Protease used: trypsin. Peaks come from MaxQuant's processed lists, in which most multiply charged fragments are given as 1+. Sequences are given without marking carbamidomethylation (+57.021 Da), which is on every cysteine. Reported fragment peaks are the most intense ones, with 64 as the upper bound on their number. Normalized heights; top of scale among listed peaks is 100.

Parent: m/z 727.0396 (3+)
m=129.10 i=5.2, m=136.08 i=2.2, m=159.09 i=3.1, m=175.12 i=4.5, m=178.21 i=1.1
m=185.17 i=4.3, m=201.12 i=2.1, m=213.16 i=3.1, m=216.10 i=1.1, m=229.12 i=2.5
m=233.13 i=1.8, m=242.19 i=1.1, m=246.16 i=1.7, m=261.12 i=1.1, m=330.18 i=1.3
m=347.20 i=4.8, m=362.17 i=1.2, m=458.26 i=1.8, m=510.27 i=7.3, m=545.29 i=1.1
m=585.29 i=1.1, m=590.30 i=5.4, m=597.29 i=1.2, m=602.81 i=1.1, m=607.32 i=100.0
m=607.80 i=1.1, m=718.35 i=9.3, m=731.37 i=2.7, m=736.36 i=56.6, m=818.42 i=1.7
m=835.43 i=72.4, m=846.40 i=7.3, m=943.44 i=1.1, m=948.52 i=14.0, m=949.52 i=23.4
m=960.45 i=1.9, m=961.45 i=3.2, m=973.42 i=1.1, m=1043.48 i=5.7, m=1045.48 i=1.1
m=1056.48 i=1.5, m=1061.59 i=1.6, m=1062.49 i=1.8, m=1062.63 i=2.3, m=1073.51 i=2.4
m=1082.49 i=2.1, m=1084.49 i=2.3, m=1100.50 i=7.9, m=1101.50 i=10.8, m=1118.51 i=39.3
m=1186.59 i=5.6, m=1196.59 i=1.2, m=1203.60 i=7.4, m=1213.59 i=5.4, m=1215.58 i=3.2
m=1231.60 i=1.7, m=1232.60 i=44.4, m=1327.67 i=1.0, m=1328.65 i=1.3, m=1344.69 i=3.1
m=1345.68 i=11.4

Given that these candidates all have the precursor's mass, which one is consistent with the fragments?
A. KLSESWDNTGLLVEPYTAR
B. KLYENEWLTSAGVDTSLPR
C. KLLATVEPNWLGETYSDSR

Answer: A
Ion types: b and y; matched: 18 for A, 2 for B and 2 for C.

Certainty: confident
Fragment matches: 136.08 = immonium Y, 159.09 = immonium W, 175.12 = y1, 185.17 = int. LV-CO, 201.12 = int. LS, 213.16 = int. LV, 216.10 = int. NT, 229.12 = int. VE, 233.13 = int. PY-CO, 242.19 = b2, 246.16 = y2, 261.12 = int. PY, 330.18 = y3-NH3, 347.20 = y3, 362.17 = int. PYT, 458.26 = b4, 510.27 = y4, 545.29 = b5, 590.30 = y5-NH3, 607.32 = y5, 718.35 = y6-H2O, 731.37 = b6, 736.36 = y6, 835.43 = y7, 846.40 = b7, 948.52 = y8, 960.45 = b8, 1043.48 = b9-H2O, 1061.59 = y9, 1100.50 = b10-H2O, 1101.50 = b10-NH3, 1118.51 = b10, 1203.60 = a11, 1213.59 = b11-H2O, 1231.60 = b11, 1344.69 = b12